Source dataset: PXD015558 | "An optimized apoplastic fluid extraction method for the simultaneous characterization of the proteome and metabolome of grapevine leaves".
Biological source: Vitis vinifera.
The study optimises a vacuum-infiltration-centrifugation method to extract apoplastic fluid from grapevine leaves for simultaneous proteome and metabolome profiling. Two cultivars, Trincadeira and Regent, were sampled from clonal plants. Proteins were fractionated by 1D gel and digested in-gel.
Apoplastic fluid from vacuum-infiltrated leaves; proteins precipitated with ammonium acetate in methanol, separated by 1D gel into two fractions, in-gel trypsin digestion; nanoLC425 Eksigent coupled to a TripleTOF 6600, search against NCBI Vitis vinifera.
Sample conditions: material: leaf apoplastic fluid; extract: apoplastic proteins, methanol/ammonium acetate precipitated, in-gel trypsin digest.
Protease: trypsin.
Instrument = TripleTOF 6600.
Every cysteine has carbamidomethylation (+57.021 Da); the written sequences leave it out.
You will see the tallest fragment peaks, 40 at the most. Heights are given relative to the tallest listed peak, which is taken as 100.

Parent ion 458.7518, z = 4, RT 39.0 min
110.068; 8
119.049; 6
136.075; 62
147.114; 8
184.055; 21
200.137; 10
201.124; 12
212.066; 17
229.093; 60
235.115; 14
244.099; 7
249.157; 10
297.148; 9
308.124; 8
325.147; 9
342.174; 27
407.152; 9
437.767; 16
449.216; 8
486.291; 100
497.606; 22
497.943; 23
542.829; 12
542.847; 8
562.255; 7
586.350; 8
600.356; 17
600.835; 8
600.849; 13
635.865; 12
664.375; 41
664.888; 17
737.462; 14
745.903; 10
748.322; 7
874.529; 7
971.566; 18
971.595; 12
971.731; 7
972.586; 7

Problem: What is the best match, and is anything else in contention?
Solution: NNIYGADIPHLQLHVK (0.99)

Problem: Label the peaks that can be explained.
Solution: imm. Y (136.08), y1 (147.11), b2-NH3 (212.07), b2 (229.09), internal-PH (235.12), b3-NH3 (325.15), b3 (342.17), internal-YGAD (407.15), y7²⁺ (437.77), y8²⁺ (486.29), y13³⁺ (497.61), y13³⁺ 13C (497.94), y9²⁺ (542.83), b5 (562.26), y10²⁺ (600.36), y10²⁺ 13C (600.85), y11²⁺ (635.87), y12²⁺ (664.38), y12²⁺ 13C (664.89), y6 (737.46), y13²⁺ (745.90), b7 (748.32), y7 (874.53), y8 (971.57)